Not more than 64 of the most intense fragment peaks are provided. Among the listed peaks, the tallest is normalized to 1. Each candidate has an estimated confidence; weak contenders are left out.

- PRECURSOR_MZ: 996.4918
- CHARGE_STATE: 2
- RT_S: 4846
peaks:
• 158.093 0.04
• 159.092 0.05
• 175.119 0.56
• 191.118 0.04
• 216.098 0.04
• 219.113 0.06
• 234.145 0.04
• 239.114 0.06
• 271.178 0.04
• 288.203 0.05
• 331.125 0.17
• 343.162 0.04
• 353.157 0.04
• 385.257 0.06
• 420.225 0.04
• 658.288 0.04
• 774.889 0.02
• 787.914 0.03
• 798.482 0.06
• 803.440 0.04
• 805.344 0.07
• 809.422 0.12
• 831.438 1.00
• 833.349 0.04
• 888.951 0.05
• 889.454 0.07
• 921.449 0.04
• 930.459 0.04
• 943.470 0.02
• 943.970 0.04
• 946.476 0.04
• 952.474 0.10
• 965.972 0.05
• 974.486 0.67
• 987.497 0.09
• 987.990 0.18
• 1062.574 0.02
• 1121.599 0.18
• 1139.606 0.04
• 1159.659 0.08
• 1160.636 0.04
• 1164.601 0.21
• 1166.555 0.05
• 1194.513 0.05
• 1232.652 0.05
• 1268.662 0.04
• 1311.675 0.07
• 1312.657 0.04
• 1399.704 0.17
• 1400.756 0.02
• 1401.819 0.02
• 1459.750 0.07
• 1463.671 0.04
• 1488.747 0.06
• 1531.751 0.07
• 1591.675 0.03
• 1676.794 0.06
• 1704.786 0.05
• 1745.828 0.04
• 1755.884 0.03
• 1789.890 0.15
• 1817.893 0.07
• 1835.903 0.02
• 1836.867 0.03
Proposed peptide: none found
Observed mass: 1990.969 Da

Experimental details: The biological source of the sample is Hyphomicrobium sp. MC8b. The sample: strain: MC8b; material: cells; medium: mineral minimal medium; time: exponential phase; genome: PRJEB40967. The proteins had been digested by trypsin. Instrument: Q Exactive HF.